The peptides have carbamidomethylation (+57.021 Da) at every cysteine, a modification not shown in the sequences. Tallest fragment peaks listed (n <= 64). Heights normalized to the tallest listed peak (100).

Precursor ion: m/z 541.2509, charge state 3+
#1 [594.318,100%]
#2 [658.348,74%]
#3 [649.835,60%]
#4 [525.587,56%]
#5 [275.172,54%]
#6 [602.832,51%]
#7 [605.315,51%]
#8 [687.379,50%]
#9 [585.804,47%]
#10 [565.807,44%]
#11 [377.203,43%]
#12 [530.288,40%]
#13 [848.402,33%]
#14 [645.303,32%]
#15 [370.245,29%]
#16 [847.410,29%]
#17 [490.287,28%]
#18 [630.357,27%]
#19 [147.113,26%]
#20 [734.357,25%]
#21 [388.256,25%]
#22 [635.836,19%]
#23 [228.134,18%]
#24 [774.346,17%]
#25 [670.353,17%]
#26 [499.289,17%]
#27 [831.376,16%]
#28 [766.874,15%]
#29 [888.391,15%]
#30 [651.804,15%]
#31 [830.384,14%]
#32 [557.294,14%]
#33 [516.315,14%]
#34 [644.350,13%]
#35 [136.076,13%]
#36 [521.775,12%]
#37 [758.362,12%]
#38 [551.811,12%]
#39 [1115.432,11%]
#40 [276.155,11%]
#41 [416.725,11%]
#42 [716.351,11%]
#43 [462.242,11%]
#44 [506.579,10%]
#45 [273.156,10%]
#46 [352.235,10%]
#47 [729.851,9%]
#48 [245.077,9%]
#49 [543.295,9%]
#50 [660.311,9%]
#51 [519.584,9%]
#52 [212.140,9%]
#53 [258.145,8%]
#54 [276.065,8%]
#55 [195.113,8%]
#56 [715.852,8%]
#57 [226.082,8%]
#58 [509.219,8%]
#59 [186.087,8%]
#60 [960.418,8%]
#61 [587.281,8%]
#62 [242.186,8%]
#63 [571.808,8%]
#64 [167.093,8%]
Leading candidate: KIQCDENEDITEK [secure]
Modified residues: only the fixed ones; Molecular formula: C65H108N18O28S; Mass error: +0.5 ppm; Cleavages seen: 10 of 12; Neutral mass: 1620.731 Da
Peaks accounted for: 147.113 = y1, 242.186 = b2, 258.145 = y2-H2O, 276.155 = y2, 352.235 = b3-H2O, 370.245 = b3, 377.203 = y3, 490.287 = y4, 509.219 = b8^2+, 605.315 = y5, 645.303 = b5, 716.351 = y6-H2O, 734.357 = y6, 774.346 = b6, 830.384 = y7-H2O, 831.376 = y7-NH3, 848.402 = y7, 888.391 = b7, 960.418 = y8-NH3, 1115.432 = b9-NH3

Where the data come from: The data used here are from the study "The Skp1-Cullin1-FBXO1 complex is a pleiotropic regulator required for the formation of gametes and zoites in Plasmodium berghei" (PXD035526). Sample from Plasmodium berghei anka.